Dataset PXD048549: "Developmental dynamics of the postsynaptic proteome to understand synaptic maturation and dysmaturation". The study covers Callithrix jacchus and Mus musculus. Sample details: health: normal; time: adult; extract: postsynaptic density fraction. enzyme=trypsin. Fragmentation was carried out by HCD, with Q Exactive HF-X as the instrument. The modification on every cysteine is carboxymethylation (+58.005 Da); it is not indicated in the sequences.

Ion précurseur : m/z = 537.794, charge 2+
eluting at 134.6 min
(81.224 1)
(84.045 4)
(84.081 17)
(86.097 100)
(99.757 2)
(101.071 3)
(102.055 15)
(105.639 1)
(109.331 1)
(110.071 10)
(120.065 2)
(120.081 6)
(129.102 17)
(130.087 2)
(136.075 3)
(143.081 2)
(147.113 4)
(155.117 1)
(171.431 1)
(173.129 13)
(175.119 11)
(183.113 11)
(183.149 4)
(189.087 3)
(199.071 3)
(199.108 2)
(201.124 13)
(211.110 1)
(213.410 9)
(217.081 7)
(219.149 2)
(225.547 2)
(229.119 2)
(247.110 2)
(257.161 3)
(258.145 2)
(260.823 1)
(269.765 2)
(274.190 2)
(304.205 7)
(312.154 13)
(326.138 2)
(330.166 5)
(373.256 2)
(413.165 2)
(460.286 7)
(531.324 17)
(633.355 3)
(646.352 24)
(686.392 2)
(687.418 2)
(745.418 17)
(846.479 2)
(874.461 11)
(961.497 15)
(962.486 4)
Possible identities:
1) ISEVDASVVR (99%)
Modifications: none | Chemical formula: C45H79N13O17 | Theoretical neutral mass: 1073.5717 Da | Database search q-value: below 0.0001 | Protein: Cytochrome b-c1 complex subunit 1, mitochondrial (UQCRC1, F7IEL0) | Position in protein: 433-442 | Protein's organism: Callithrix jacchus | Measured neutral mass: 1073.573 Da | Order not fixed by the main ion series: none
Labelled peaks:
mz,ion
84.045,imm E-H2O
86.097,imm L/I
102.055,imm E
173.129,a2
175.119,y1
183.113,b2-H2O
189.087,internal SE-CO
199.071,internal SE-H2O
201.124,b2
211.110,internal EV-H2O
217.081,internal SE
229.119,internal EV
257.161,y2-NH3
258.145,internal ASV
274.190,y2
312.154,b3-H2O
330.166,b3
373.256,y3
460.286,y4
531.324,y5
646.352,y6
745.418,y7
874.461,y8
961.497,y9